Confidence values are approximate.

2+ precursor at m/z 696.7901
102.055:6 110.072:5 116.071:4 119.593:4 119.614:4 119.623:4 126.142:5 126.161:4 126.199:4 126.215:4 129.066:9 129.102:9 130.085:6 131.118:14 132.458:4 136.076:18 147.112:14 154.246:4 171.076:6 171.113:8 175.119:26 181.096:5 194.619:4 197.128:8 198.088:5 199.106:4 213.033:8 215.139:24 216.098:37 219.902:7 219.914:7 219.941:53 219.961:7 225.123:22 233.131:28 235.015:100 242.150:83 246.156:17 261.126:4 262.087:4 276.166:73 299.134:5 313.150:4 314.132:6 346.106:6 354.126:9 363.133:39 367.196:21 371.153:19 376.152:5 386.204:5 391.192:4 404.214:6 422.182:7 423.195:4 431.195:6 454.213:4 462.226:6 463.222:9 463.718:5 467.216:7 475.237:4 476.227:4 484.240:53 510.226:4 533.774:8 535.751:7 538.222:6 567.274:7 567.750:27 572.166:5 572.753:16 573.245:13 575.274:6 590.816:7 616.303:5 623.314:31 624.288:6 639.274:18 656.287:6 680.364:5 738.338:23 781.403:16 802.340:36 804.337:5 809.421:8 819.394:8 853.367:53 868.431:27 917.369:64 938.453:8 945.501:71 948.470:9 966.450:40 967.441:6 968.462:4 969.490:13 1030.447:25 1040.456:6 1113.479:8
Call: TNM[+15.9949]IDYTM[+15.9949]DTR
Conf.: high, 99%
Formula: C55H89N15O23S2
Calculated mass: 1391.5697 Da
Backbone bonds with an ion: 9 of 10
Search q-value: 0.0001
From protein: Eukaryotic translation initiation factor 3 subunit E (eIF3e, O77410)
Species: Drosophila melanogaster
Assignments: 175.119 = y1, 276.166 = y2, 391.192 = y3, 538.222 = y4, 639.274 = y5, 802.340 = y6, 917.369 = y7, 1030.447 = y8, 216.098 = b2, 363.133 = b3, 575.274 = y5-CH4SO, 738.338 = y6-CH4SO, 853.367 = y7-CH4SO, 966.450 = y8-CH4SO, 198.088 = b2-H2O, 299.134 = b3-CH4SO, 346.106 = b3-NH3, 376.152 = internal M[+15.9949]ID, 136.076 = Imm-Y

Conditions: The sample was prepared from Drosophila melanogaster. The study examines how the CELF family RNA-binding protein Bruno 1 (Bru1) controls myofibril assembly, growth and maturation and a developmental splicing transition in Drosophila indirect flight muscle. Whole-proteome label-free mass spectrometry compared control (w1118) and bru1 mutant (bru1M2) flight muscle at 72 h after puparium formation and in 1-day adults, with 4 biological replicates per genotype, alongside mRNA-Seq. Recorded for this sample: material: flight muscle. Enzyme: trypsin. For these measurements the instrument was Q Exactive HF and fragmentation was done by HCD.